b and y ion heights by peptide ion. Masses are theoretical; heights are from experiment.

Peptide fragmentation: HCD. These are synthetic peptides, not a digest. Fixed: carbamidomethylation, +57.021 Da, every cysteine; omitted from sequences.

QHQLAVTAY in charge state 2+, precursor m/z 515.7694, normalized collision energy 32
182.081 : 1000 y1
253.118 : 400 y2
266.125 : 160 b2
289.656 : 80 b5^2+
339.190 : 20 b6^2+
354.166 : 50 y3
389.714 : 20 b7^2+
394.183 : 170 b3
507.267 : 160 b4
578.305 : 480 b5
677.373 : 310 b6
778.421 : 100 b7
849.458 : 60 b8

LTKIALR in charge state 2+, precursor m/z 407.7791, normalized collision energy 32
175.119 : 240 y1
215.139 : 90 b2
288.203 : 50 y2
300.713 : 170 y5^2+
343.234 : 40 b3
351.237 : 180 y6^2+
359.240 : 450 y3
456.318 : 30 b4
472.324 : 1000 y4
600.419 : 720 y5
701.467 : 400 y6

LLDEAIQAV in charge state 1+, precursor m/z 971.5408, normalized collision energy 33
118.086 : 140 y1
227.175 : 228 b2
317.182 : 123 y3
342.202 : 491 b3
430.266 : 53 y4
471.245 : 281 b4
542.282 : 1000 b5
655.366 : 140 b6
783.425 : 35 b7
854.462 : 53 b8

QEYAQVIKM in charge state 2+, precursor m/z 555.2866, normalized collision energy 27
150.058 : 179 y1
258.108 : 179 b2
278.153 : 1000 y2
391.237 : 274 y3
421.172 : 71 b3
426.736 : 48 y7^2+
480.761 : 83 b8^2+
490.306 : 345 y4
492.209 : 83 b4
618.364 : 274 y5
620.267 : 60 b5
689.401 : 393 y6
719.336 : 167 b6
852.465 : 500 y7
981.507 : 95 y8

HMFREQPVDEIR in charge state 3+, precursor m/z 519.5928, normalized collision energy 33
175.119 : 160 y1
269.107 : 180 b2
288.203 : 400 y2
351.163 : 40 b5^2+
364.701 : 40 y6^2+
415.192 : 180 b6^2+
417.246 : 170 y3
463.719 : 50 b7^2+
513.253 : 30 b8^2+
532.273 : 130 y4
570.766 : 160 b9^2+
631.341 : 80 y5
635.288 : 110 b10^2+
644.836 : 610 y10^2+
701.319 : 30 b5
710.356 : 1000 y11^2+
728.394 : 260 y6
829.377 : 110 b6
856.452 : 30 y7
985.495 : 40 y8

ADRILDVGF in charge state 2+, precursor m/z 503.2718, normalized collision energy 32
166.086 : 570 y1
223.108 : 420 y2
322.176 : 20 y3
342.687 : 20 b6^2+
343.172 : 50 b3
456.257 : 30 b4
569.341 : 70 b5
684.367 : 1000 b6
783.436 : 260 b7
840.457 : 360 b8

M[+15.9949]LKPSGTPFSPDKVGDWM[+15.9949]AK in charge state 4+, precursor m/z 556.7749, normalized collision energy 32
147.113 : 160 y1
218.150 : 120 y2
261.127 : 180 b2
365.185 : 90 y3
366.191 : 90 b7^2+
388.190 : 120 y10^3+
389.222 : 80 b3
411.694 : 50 y7^2+
414.718 : 70 b8^2+
475.742 : 140 y8^2+
486.274 : 40 b4
498.575 : 650 y13^3+
520.269 : 30 b15^3+
531.768 : 30 b10^2+
532.257 : 40 y14^3+
533.255 : 110 y9^2+
551.265 : 400 y4
581.782 : 880 y10^2+
625.298 : 1000 y11^2+
630.328 : 360 b6
666.292 : 80 y5
698.832 : 500 y12^2+
723.313 : 800 y6
731.376 : 670 b7
747.358 : 590 y13^2+
822.381 : 340 y7
950.476 : 120 y8
975.497 : 20 b9
1065.503 : 80 y9
1162.556 : 160 y10
1249.588 : 60 y11

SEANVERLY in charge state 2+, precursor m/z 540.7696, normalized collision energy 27
182.081 : 170 y1
217.082 : 1000 b2
288.119 : 240 b3
295.165 : 70 y2
393.691 : 110 b7^2+
397.214 : 20 y6^2+
402.162 : 140 b4
432.732 : 80 y7^2+
450.233 : 20 b8^2+
451.266 : 180 y3
497.254 : 10 y8^2+
501.230 : 110 b5
580.309 : 730 y4
679.377 : 380 y5
786.374 : 100 b7
793.420 : 490 y6
864.457 : 920 y7
899.458 : 100 b8

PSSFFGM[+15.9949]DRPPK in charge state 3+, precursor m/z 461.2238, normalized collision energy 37
147.113 : 107 y1
185.092 : 339 b2
244.166 : 286 y2
249.163 : 71 y4^2+
272.124 : 161 b3
341.218 : 571 y3
380.195 : 18 y6^2+
408.705 : 107 y7^2+
419.193 : 322 b4
482.239 : 286 y8^2+
497.319 : 500 y4
521.227 : 143 b9^2+
555.774 : 36 y9^2+
599.290 : 18 y10^2+
612.346 : 536 y5
759.382 : 232 y6
816.403 : 1000 y7
963.472 : 500 y8
1110.540 : 36 y9

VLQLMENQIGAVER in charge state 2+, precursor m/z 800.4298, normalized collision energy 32
175.119 : 220 y1
213.160 : 380 b2
304.162 : 200 y2
341.218 : 910 b3
403.230 : 180 y3
454.302 : 190 b4
474.267 : 120 y4
531.289 : 810 y5
573.782 : 10 y10^2+
585.343 : 50 b5
630.324 : 10 y11^2+
644.373 : 380 y6
694.354 : 20 y12^2+
714.385 : 40 b6
772.431 : 200 y7
828.428 : 20 b7
886.474 : 530 y8
956.487 : 50 b8
1015.517 : 810 y9
1069.571 : 10 b9
1146.557 : 1000 y10
1259.641 : 680 y11
1387.700 : 160 y12

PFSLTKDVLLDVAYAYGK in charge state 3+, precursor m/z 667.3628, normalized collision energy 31
147.113 : 80 y1
204.134 : 360 y2
245.128 : 510 b2
332.160 : 230 b3
367.198 : 600 y3
386.205 : 60 y7^2+
395.211 : 230 b7^2+
438.235 : 480 y4
444.745 : 170 b8^2+
445.245 : 200 b4
501.287 : 150 b9^2+
546.292 : 140 b5
557.829 : 50 b10^2+
601.298 : 580 y5
606.337 : 50 y11^2+
615.342 : 350 b11^2+
664.877 : 60 b12^2+
672.335 : 920 y6
700.395 : 50 b13^2+
727.898 : 80 y13^2+
771.404 : 550 y7
778.422 : 100 y14^2+
789.414 : 190 b7
834.964 : 40 y15^2+
878.480 : 330 y16^2+
886.430 : 1000 y8
888.483 : 370 b8
952.014 : 160 y17^2+
999.515 : 600 y9
1001.567 : 350 b9
1112.599 : 210 y10
1114.651 : 70 b10
1211.667 : 60 y11
1229.678 : 110 b11
1326.694 : 110 y12
1454.789 : 20 y13